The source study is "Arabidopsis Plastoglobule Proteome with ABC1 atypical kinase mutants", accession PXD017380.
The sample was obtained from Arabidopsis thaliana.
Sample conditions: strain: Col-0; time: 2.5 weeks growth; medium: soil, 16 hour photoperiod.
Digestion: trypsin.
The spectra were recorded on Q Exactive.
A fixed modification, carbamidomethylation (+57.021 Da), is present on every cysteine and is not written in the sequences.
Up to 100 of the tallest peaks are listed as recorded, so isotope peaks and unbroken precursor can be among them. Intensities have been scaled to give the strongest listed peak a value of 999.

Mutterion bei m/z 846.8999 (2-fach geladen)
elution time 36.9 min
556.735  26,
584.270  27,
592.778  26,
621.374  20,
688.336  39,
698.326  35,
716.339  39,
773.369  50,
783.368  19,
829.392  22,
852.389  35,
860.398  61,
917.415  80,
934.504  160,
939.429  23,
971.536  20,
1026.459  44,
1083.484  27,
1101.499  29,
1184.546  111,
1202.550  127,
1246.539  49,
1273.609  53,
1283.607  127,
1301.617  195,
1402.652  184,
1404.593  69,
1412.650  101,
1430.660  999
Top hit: GFSISSHGSGPSTVEPF, high, 99%
Elemental formula: C75H109N19O26
Calculated monoisotopic mass: 1691.7791 Da
Bond coverage: 7 of 16
Peak assignments: 592.778 = b13-H2O++ | 698.326 = b7-H2O | 716.339 = b7 | 860.398 = b9 | 917.415 = b10 | 1083.484 = b12-H2O | 1101.499 = b12 | 1184.546 = b13-H2O | 1202.550 = b13 | 1283.607 = b14-H2O | 1301.617 = b14 | 1412.650 = b15-H2O | 1430.660 = b15